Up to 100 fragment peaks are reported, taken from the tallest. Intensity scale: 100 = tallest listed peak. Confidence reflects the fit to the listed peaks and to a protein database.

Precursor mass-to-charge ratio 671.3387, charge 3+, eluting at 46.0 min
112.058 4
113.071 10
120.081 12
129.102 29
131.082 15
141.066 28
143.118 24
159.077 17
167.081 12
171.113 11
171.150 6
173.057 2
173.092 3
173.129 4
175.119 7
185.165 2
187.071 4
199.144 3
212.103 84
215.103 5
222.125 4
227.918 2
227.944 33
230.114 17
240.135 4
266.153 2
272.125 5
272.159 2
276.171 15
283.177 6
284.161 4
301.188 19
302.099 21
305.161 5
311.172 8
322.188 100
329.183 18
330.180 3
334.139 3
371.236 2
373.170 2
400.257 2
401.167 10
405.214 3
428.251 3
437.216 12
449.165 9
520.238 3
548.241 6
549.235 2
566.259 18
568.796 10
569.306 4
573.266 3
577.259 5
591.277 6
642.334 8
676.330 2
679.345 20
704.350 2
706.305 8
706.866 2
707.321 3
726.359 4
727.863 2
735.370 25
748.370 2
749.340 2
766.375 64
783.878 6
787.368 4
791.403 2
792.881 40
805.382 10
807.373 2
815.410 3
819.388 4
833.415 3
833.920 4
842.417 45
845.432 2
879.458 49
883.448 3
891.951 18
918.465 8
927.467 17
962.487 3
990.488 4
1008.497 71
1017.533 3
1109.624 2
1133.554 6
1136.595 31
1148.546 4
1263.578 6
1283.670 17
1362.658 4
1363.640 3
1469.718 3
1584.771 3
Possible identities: {"GTAVVDGEFKELSLEDFR": 0.99}
Mods: none
Chemical formula: C89H138N22O31
Theoretical neutral mass: 2010.9898 Da
Backbone bonds with an ion: 16 of 17
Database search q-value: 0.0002
Precursor neutral mass: 2010.994 Da
Stretches of unproven order: G1-T2
Matched peaks: y_2 (322.188), b_3-H2O (212.103), y_8 (1008.497), y_6 (766.375), y_7 (879.458), y_14^2 (842.417), y_13^2 (792.881), y_9 (1136.595), b_2-H2O (141.066), y_12^2 (735.370), int(AV-CO) (143.118), int(DGE) (302.099), y_5 (679.345), a_4 (301.188), b_4 (329.183), y_4 (566.259), y_15^2 (891.951), y_16^2 (927.467), b_2 (159.077), b_3 (230.114), y_10 (1283.670), int(FK) (276.171), a_2 (131.082), y_3 (437.216), F immonium (120.081), int(AV) (171.113), y_9^2 (568.796), int(VDGE) (401.167), int(DGEF) (449.165), y_16-H2O^2 (918.465), b_4-H2O (311.172), y_10^2 (642.334), y_1 (175.119), int(VV-CO) (171.150), y_4-H2O (548.241), b_11 (1133.554), y_13-H2O^2 (783.878), int(VDG) (272.125), int(VD) (215.103), y_2-NH3 (305.161), y_8-H2O (990.488), y_14-H2O^2 isotope (833.920), int(GE) (187.071), y_12-H2O^2 (726.359), y_14-H2O^2 (833.415), y_12 (1469.718), y_13 (1584.771), y_15-NH3^2 (883.448), b_5 (428.251), int(EFK) (405.214), int(TA) (173.092), int(GEF) (334.139), int(VV) (199.144), y_6-NH3 (749.340), int(DG) (173.057), y_6-H2O (748.370), a_5 (400.257), y_4-NH3 (549.235), int(TAV) (272.159), y_11^2 (706.866)

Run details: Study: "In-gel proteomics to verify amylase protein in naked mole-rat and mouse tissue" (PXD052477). Species listed for the study: Mus musculus and Heterocephalus glaber. Conditions of this sample: extract: in-gel tryptic digest. Protease: trypsin. Fragment spectra were generated by HCD and measured on Orbitrap Exploris 480.